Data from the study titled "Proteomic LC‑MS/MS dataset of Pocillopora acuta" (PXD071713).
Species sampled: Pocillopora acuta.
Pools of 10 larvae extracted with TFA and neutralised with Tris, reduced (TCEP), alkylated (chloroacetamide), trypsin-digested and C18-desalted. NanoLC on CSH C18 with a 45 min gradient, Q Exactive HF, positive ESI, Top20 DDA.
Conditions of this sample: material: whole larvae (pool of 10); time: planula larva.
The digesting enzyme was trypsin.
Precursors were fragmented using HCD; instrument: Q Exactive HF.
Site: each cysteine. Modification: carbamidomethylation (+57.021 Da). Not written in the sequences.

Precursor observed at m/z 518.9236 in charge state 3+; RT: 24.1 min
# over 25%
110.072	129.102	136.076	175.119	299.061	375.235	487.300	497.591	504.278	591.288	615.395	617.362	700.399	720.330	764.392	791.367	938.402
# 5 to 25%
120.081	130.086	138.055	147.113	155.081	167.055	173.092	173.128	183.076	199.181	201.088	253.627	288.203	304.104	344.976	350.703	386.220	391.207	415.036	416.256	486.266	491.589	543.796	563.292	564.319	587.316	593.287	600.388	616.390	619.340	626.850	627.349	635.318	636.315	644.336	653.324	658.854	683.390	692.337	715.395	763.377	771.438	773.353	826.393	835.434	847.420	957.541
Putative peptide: RYAEAEAM[Oxidation]IESLR 0.99
PTMs: oxidation on M8; Calculated monoisotopic mass: 1553.7508 Da; Bonds covered: 9 of 12; Source protein: Uncharacterized protein (pdam_00001018, A0A3M6T619); Stretches of unproven order: R1-A3, E4-A5
Fragment annotation: y5 = 617.362, y4 = 504.278, b6 = 720.330, b7 = 791.367, p-CH4SO+++ = 497.591, b5 = 591.288, y1 = 175.119, immonium Y = 136.076, y3 = 375.235, y6-CH4SO = 700.399, b8 = 938.402, y6 = 764.392, a6 = 692.337, y2 = 288.203, b7-H2O = 773.353, a7 = 763.377, y4-H2O = 486.266, a5 = 563.292, y7-CH4SO = 771.438, internal AE = 201.088, y7 = 835.434, internal AE-CO = 173.092, b3 = 391.207, internal AE-H2O = 183.076